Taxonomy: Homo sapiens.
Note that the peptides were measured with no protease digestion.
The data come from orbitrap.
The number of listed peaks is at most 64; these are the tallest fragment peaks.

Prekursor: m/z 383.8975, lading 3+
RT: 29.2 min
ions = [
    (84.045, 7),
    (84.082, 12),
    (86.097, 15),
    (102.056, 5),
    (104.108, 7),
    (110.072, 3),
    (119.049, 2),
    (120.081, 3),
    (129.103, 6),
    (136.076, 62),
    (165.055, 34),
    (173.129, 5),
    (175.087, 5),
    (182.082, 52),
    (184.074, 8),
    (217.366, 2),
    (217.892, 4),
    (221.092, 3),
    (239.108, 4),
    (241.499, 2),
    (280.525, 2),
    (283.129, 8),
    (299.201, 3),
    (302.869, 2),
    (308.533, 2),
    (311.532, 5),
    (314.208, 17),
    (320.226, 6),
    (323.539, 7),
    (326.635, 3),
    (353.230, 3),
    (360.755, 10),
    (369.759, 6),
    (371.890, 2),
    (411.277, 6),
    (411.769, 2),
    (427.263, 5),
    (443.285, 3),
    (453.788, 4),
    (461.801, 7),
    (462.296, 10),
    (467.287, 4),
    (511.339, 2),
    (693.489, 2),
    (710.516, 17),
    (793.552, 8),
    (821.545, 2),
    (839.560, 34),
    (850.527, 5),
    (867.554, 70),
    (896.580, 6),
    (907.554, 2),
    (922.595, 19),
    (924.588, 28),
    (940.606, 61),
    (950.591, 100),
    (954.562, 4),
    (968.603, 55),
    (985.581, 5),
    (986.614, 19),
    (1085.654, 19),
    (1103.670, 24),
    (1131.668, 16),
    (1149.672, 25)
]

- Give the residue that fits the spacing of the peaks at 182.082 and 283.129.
  gap=101.047; residue=threonine (T); residue mass=101.048

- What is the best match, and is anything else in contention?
  RVRVKVETY (prob. 0.99)

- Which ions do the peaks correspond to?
  182.082 = y1; 283.129 = y2; 320.226 = b5 2+; 369.759 = b6 2+; 867.554 = b7; 968.603 = b8; 360.755 = b6-H2O 2+; 850.527 = b7-NH3; 950.591 = b8-H2O; 839.560 = a7; 940.606 = a8; 1149.672 = parent; 84.045 = imm E-H2O; 84.082 = imm K-NH3; 102.056 = imm E; 136.076 = imm Y

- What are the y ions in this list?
  y1 and y2.

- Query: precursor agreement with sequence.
  The deviation from the calculated m/z of 383.8961 is +3.5 ppm.

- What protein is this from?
  Replication protein A 70 kDa DNA-binding subunit (RPA1, P27694), residues 573 to 581.